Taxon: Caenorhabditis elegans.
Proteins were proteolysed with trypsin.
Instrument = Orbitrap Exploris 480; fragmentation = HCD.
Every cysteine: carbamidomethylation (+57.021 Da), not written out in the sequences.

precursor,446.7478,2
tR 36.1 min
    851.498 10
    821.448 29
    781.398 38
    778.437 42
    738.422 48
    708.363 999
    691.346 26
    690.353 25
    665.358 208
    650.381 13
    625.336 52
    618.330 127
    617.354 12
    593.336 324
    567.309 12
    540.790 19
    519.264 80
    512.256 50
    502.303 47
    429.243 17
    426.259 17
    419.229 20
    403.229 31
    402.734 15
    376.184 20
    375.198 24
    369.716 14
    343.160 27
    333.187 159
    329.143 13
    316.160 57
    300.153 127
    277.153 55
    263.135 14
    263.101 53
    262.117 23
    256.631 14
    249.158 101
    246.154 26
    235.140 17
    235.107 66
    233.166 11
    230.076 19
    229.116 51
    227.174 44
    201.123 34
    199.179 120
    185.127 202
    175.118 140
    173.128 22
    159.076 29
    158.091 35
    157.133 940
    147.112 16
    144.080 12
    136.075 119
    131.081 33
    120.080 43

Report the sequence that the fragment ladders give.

The 2+ precursor at m/z 446.7478 corresponds to a neutral mass of 891.481 Da.

y series, reading in from the C-terminus, initial value water plus a proton (19.018):
y1 175.118: +156.100 = R
y2 246.154: +71.036 = A
y3 333.187: +87.033 = S
y5 593.336: +260.149 = a gap consistent with F + L/I
y6 708.363: +115.027 = D
y7 821.448: +113.085 = L/I
Between the last y ion and the whole peptide (MH+): 71.04 = A

Take a proton (1.007) as the start and read the b series from the N-terminus:
b2 185.127: +184.120 = a gap consistent with A + L/I
b3 300.153: +115.026 = D

Result: ALD(260.149 Da)SAR, incomplete where a mass is shown. L is written for L/I.

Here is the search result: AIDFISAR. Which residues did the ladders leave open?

260.149 = FI (calculated 260.152)
Peptide mass: 891.481 Da (calculated).

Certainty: 0.99
Peak labels:
* 120.080 = imm F
* 131.081 = SA-CO internal
* 157.133 = a2
* 158.091 = y1-NH3
* 159.076 = SA internal
* 173.128 = IS-CO internal
* 175.118 = y1
* 185.127 = b2
* 201.123 = IS internal
* 229.116 = ID internal
* 235.107 = DF-CO internal
* 246.154 = y2
* 263.101 = DF internal
* 300.153 = b3
* 316.160 = y3-NH3
* 333.187 = y3
* 376.184 = IDF internal
* 419.229 = FISA internal
* 429.243 = y4-NH3
* 593.336 = y5
* 690.353 = y6-H2O
* 708.363 = y6
* 821.448 = y7